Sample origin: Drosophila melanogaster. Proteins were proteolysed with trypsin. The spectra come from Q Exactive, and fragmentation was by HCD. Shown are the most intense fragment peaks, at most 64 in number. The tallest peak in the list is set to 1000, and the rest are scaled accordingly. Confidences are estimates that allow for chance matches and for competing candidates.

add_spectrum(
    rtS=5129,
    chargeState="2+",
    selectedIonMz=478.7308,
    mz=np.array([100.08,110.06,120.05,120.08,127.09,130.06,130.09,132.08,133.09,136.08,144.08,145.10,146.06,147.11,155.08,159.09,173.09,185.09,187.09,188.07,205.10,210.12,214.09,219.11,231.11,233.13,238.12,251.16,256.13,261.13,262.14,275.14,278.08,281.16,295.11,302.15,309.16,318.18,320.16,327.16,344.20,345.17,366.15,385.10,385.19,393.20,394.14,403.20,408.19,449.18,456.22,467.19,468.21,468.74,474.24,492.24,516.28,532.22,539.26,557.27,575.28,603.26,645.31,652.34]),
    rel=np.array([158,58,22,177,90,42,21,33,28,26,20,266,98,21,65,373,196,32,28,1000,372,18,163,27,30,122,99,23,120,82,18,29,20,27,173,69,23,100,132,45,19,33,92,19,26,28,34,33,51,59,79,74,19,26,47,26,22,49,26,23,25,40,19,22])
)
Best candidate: ATTAFM(+15.99)LW (99%)
Chemical formula: C45H65N9O12S
Calculated mass: 955.4473 Da
Precursor error: -0.3 ppm
Share of listed intensity explained: 43%
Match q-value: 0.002
Species: Drosophila melanogaster
Cleavage: one end was not made by the enzyme
Order not shown by the fragments: A1-T2, T3-A4
Peak annotations:
- 205.10: y1
- 318.18: y2
- 173.09: b2
- 345.17: b4
- 492.24: b5
- 187.09: y1-H2O
- 155.08: b2-H2O
- 256.13: b3-H2O
- 327.16: b4-H2O
- 474.24: b5-H2O
- 575.28: b6-CH4SO
- 145.10: a2
- 302.15: internal-TAF-H2O
- 320.16: internal-TAF
- 366.15: internal-AFM(+15.99)
- 408.19: internal-FM(+15.99)L
- 467.19: internal-TAFM(+15.99)
- 120.08: Imm-F
- 159.09: Imm-W